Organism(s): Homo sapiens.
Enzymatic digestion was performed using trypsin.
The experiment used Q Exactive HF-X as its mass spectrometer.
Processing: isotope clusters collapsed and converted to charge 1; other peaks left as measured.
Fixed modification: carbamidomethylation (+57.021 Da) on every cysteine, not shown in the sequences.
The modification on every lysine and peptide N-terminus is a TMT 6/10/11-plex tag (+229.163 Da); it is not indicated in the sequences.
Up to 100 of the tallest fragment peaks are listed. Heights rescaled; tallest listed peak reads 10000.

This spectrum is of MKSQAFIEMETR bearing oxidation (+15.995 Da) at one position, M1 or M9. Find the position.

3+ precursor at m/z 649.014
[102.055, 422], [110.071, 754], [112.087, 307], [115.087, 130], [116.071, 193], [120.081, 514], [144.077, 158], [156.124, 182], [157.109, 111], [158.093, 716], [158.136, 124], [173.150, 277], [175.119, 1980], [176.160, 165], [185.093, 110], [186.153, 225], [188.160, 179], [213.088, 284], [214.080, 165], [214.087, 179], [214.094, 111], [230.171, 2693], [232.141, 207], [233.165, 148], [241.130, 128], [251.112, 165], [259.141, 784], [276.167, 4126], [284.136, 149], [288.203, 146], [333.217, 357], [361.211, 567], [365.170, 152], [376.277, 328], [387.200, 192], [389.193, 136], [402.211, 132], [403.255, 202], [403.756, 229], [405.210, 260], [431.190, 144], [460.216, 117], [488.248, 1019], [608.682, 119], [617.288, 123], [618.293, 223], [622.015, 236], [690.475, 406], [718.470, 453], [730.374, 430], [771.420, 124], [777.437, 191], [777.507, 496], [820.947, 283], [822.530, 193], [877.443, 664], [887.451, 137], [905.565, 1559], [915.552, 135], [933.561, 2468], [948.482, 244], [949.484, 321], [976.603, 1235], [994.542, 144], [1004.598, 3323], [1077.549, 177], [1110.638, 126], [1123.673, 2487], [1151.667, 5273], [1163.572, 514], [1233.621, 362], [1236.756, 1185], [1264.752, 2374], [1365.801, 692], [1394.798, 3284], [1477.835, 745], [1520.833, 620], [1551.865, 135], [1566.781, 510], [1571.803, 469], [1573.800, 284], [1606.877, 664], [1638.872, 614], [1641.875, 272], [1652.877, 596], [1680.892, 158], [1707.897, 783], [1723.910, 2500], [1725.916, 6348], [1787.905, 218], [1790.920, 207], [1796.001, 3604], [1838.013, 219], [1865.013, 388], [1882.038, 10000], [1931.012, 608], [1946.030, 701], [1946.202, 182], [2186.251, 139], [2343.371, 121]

b4 at 933.561, b5 at 1004.598 and b6 at 1151.667: consistent with M9, not with M1. Modified at M9: MKSQAFIEM[Oxidation]ETR.

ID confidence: firm
Interpreted peaks: 102.055 immonium E | 112.087 immonium R-NH3 | 120.081 immonium F | 157.109 y1-H2O | 158.093 y1-NH3 | 175.119 y1 | 230.171 intact tag | 259.141 y2-NH3 | 276.167 y2 | 333.217 a1 | 361.211 b1 | 387.200 y3-H2O | 403.255 b3++ | 405.210 y3 | 488.248 y4-CH4SO | 617.288 y5-CH4SO | 690.475 a2 | 718.470 b2 | 730.374 y6-CH4SO | 777.507 a3 | 877.443 b11-NH3++ | 905.565 a4 | 915.552 b4-H2O | 933.561 b4 | 948.482 y8-CH4SO | 976.603 a5 | 1004.598 b5 | 1123.673 a6 | 1151.667 b6 | 1163.572 y10-CH4SO | 1236.756 a7 | 1264.752 b7 | 1520.833 y11-CH4SO